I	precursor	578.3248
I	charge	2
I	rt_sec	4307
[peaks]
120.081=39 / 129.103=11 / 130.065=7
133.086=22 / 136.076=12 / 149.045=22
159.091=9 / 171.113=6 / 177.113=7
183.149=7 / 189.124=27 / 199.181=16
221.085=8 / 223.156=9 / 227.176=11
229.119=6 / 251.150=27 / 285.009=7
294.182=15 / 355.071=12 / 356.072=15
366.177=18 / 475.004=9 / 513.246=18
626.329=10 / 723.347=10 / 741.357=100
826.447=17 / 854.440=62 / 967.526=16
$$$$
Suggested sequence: HLDFLDILLG (99%)
Modifications: none
Elemental formula: C55H86N12O15
Calculated mass: 1154.6336 Da
Mass error: +1.3 ppm
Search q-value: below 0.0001
Protein: Cytochrome P450 4B1 (Cyp4b1, Q64462)
Protein positions: 282-291
Measured neutral mass: 1154.635 Da
Termini: one end was not made by the enzyme
Peaks accounted for: 120.081 [F immonium], 171.113 [y2-H2O], 189.124 [y2], 199.181 [internal-IL-CO], 223.156 [a2], 227.176 [internal-IL], 229.119 [internal-LD], 251.150 [b2], 366.177 [b3], 513.246 [b4], 626.329 [b5], 723.347 [b6-H2O], 741.357 [b6], 826.447 [a7], 854.440 [b7], 967.526 [b8]

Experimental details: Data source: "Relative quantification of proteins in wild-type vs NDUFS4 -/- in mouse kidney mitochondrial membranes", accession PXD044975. Sample from Mus musculus. Sample conditions: material: kidney mitochondrial membranes; genotype: wild type; health: healthy; time: age 4-5 weeks. Enzyme: trypsin. Tandem mass spectra were obtained on Q Exactive HF by means of HCD fragmentation.